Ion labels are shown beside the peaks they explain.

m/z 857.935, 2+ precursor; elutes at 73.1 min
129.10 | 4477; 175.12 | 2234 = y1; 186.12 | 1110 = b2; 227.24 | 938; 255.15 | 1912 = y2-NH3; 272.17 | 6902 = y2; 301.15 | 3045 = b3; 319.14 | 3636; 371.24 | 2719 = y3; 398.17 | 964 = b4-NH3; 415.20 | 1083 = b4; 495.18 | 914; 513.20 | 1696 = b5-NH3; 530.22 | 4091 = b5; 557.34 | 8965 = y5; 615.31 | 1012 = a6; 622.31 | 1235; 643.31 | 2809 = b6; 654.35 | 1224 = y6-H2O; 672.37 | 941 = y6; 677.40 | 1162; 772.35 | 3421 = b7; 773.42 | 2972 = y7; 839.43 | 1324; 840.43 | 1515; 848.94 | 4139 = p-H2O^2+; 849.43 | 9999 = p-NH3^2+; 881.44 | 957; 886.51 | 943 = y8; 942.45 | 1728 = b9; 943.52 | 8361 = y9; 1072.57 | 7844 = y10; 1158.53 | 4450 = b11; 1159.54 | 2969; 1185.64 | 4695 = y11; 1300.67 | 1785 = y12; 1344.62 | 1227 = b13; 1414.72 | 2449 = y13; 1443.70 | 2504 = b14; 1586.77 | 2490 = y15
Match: KGDNDIEGLTDSVVPR (confidence 0.99)
Mods: none | Theoretical neutral mass: 1713.8533 Da | Bonds covered: 14 of 15 | From protein: Small ribosomal subunit protein eS6 (WBGene00278351, A0A2A6CD43) | Residues the ladder does not order: S12-V13

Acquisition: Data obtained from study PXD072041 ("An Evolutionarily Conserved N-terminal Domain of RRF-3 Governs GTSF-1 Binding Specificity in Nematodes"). The study's record names Caenorhabditis briggsae and Pristionchus pacificus. The study tests whether the nematode GTSF-1 binds the RNA-dependent RNA polymerase RRF-3, rather than PIWI, across nematode species, and maps the binding domain. Immunoprecipitation with mass spectrometry of GTSF-1 from gravid adult lysates of C. briggsae and P. pacificus was compared with rabbit IgG control pull-downs or gtsf-1 deletion animals, with 4 biological replicates. Sample conditions: material: whole animals (gravid adults); genotype: wild type; treatment: IgG control (rabbit IgG); time: adult; extract: immunoprecipitation. enzyme=trypsin. Instrument = Q Exactive Plus; fragmentation = HCD.